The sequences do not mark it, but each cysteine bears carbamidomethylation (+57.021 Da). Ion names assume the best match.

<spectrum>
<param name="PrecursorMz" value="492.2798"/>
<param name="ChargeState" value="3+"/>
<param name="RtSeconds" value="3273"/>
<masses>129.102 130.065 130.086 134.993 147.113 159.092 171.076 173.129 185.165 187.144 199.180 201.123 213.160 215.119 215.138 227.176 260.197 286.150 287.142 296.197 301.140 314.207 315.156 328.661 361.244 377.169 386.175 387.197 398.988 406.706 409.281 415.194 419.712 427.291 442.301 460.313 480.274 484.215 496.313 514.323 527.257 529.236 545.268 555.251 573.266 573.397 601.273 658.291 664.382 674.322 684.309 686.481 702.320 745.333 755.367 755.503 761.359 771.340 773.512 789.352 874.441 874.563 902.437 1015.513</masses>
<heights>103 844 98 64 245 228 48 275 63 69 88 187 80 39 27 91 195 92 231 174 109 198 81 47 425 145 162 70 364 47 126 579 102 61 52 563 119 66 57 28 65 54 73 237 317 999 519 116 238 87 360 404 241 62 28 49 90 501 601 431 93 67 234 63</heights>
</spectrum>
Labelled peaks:
- y1 +K, 147.113
- y2 +I, 260.197
- y3 +T, 361.244
- y4 +V, 460.313
- y5 +L, 573.397
- y6 +L, 686.481
- y7 +S, 773.512
- y8 +T, 874.563
- b2 +RE, 286.150
- b3 +E, 415.194
- b4 +W, 601.273
- b4^2, 301.140
- b5 +T, 702.320
- b6 +S, 789.352
- b7 +L, 902.437
- b8 +L, 1015.513
- y1-H2O, 129.102
- y1-NH3, 130.086
- y4-H2O, 442.301
- y7-H2O, 755.503
- b5-H2O, 684.309
- b6-H2O, 771.340
- b6-H2O^2, 386.175
- a3, 387.197
- a5, 674.322
- a6, 761.359
- a7, 874.441
- internal SL-CO, 173.129
- internal LV-CO, 185.165
- internal TI-CO, 187.144
- internal LL-CO, 199.180
- internal SL, 201.123
- internal LV, 213.160
- internal TI, 215.138
- internal LL, 227.176
- internal SLL-H2O, 296.197
- internal SLL, 314.207
- internal LLVT, 427.291
- imm W, 159.092
Shortlist: {"REEWTSLLVTIK": "99%"}
PTMs: none
Formula: C67H111N17O20
Precursor mass error: -1.1 ppm
Bonds covered: 10 of 11
Protein match: GATOR1 complex protein DEPDC5 (DEPDC5, O75140)
Residues: 264-275
Species: Homo sapiens
Order not fixed by the main ion series: R1-E2

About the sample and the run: Derived from Homo sapiens. Proteolysis was carried out with trypsin. Fragmentation mode: HCD.